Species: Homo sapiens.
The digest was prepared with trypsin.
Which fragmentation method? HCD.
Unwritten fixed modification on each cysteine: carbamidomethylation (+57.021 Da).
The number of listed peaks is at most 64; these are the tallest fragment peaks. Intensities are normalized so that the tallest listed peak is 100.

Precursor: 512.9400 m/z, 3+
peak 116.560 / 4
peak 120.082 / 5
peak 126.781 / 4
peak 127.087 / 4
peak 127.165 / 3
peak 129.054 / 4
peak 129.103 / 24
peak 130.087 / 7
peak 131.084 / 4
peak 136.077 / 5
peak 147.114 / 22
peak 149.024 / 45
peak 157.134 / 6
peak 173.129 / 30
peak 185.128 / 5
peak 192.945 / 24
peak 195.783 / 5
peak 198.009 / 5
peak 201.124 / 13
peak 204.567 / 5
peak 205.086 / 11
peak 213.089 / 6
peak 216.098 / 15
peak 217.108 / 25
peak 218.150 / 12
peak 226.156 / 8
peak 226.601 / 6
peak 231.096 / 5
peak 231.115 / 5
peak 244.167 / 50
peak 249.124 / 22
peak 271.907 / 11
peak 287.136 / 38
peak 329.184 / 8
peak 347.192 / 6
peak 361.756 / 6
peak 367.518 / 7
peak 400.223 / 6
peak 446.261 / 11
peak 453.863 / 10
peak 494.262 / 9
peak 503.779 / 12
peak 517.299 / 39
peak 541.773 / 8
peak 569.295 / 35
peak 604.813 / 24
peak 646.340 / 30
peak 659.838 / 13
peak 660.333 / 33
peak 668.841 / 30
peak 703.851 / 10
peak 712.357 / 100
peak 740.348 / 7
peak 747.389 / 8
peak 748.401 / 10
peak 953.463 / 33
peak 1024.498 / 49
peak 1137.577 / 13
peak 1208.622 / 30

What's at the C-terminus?
Lysine (K)

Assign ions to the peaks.
147.114 [y_1] | 244.167 [y_2] | 494.262 [y_4] | 953.463 [y_8] | 1024.498 [y_9] | 1137.577 [y_10] | 569.295 [y_10++] | 1208.622 [y_11] | 604.813 [y_11++] | 668.841 [y_12++] | 712.357 [y_13++] | 201.124 [b_2] | 329.184 [b_3] | 400.223 [b_4] | 129.103 [y_1-H2O] | 130.087 [y_1-NH3] | 226.156 [y_2-H2O] | 659.838 [y_12-H2O++] | 660.333 [y_12-NH3++] | 703.851 [y_13-NH3++] | 173.129 [a_2] | 157.134 [int AL-CO] | 185.128 [int AL] | 216.098 [int SQ] | 287.136 [int SQA] | 136.077 [imm Y]

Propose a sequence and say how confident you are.
ISQALASKEN[+0.9840]SYPK (prob. 90%)

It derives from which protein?
RNA polymerase II-associated protein 3 (RPAP3, Q9H6T3), residues 244 to 257.

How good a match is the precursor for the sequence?
Calculation gives m/z 512.9350, hence an error of +9.8 ppm.

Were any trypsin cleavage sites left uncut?
Cleavage was missed after K8, for a total of 1.

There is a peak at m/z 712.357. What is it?
For m/z 712.357, the assignment is y_13++: the last 13 residues (SQALASKENSYPK), charge 2+.